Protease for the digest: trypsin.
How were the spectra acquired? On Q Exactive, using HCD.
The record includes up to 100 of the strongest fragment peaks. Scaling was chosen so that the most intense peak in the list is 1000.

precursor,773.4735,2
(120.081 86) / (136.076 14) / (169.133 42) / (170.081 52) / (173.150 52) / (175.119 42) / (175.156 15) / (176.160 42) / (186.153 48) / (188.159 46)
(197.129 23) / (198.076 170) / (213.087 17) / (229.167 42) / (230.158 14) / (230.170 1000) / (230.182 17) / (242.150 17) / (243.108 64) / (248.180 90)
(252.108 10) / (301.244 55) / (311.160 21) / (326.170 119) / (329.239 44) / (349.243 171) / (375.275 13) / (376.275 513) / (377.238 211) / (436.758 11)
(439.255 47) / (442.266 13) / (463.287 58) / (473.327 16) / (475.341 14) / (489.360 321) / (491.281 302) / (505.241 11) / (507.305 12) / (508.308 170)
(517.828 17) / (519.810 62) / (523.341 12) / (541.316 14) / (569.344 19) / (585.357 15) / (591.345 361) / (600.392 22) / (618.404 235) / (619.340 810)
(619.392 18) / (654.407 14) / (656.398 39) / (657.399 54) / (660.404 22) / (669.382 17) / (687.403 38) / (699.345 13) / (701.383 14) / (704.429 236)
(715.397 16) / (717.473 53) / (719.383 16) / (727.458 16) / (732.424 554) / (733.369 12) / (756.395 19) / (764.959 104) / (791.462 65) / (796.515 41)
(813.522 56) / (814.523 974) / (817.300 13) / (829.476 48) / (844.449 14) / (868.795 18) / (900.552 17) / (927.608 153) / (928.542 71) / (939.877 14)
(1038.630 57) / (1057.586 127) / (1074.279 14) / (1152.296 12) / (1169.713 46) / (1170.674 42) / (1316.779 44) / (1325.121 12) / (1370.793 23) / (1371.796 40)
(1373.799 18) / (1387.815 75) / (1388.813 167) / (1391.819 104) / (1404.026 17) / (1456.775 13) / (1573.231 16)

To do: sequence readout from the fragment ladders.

Precursor at m/z 773.4735 and 2+, hence neutral mass 1544.932 Da.

y ions in order from the C-terminus, measured from water plus a proton (19.018):
y1 376.275: +357.257 = K(+229.16)
y2 489.360: +113.085 = L/I
y3 618.404: +129.044 = E
y4 717.473: +99.069 = V
y5 814.523: +97.050 = P
y6 927.608: +113.085 = L/I
y8 1169.713: +242.105 = a gap (could be N + Q, in either order)
Taking the last y ion from MH+ leaves 376.23 = F with the terminal +229.16

b series, N-terminal end first, starting from the mass of a proton (1.007):
b1 377.238: +376.231 = F with the terminal +229.16
b2 491.281: +114.043 = N
b3 619.340: +128.059 = Q
b4 732.424: +113.084 = L/I
b5 829.476: +97.052 = P
b6 928.542: +99.066 = V
b7 1057.586: +129.044 = E
b8 1170.674: +113.088 = L/I
Subtract the last b ion from the whole peptide (MH+, less water): 357.26 = K(+229.16)

The peptide (tmt)-FNQLPVELK(tmt) is the match, with a theoretical mass of 1544.933 Da. Note that the steps do not separate L from I.

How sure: 99%
Fragment annotation: imm F at 120.08; int(PV-CO) at 169.13; int(PV) at 197.13; cleaved tag at 230.17; int(QL) at 242.15; int(NQ) at 243.11; int(PVE) at 326.17; a1+ at 349.24; y1+ at 376.28; b1+ at 377.24; int(LPVE) at 439.26; a2+ at 463.29; y2+ at 489.36; b2+ at 491.28; y8++ at 585.36; a3+ at 591.35; y3-H2O+ at 600.39; y3+ at 618.40; b3+ at 619.34; a4+ at 704.43; b4-NH3+ at 715.40; y4+ at 717.47; b4+ at 732.42; precursor-NH3++ at 764.96; y5-H2O+ at 796.52; y5+ at 814.52; b5+ at 829.48; a6+ at 900.55; y6+ at 927.61; b6+ at 928.54; y7-NH3+ at 1038.63; b7+ at 1057.59; y8+ at 1169.71; b8+ at 1170.67